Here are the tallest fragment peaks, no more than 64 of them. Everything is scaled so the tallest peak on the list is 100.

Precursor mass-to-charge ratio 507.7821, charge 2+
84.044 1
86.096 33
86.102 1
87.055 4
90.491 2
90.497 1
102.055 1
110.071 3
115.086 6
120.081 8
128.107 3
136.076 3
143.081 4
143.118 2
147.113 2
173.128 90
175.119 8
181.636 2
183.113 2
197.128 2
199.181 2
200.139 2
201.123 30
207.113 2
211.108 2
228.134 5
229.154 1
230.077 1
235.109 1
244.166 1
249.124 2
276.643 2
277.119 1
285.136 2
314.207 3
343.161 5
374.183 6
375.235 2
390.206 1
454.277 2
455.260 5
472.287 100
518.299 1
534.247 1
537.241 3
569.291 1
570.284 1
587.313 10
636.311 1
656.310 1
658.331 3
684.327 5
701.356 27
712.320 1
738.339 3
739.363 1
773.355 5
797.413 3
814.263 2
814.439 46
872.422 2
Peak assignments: 175.119 [y1+], 375.235 [y3+], 472.287 [y4+], 587.313 [y5+], 701.356 [y6+], 814.439 [y7+], 201.123 [b2+], 314.207 [b3+], 454.277 [y4-H2O+], 455.260 [y4-NH3+], 228.134 [y4-NH3++], 570.284 [y5-NH3+], 684.327 [y6-NH3+], 797.413 [y7-NH3+], 183.113 [b2-H2O+], 173.128 [a2+], 197.128 [int PV], 230.077 [int ND], 343.161 [int LND], 86.096 [imm(L/I)], 87.055 [imm(N)]
Possible peptides: {"LSLNDPVTR": "99%"}
Mods: none
Formula: C43H75N13O15
Precursor error: -0.9 ppm
Matched intensity: 81%
Cleavages seen: 6 of 8
Source protein: Uncharacterized protein (AXX17_ATUG03410, A0A178U5S5)
Residues: 2440-2448
Organism: Arabidopsis thaliana

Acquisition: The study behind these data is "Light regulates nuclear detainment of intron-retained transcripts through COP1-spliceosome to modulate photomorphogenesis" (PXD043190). The material is from Arabidopsis thaliana. Recorded for this sample: genotype: DCS2 overexpression (YFP tag); treatment: immunoprecipitation bait DCS2 (YFP tag). The protease used was trypsin. Fragment spectra were generated by HCD and measured on Orbitrap Fusion.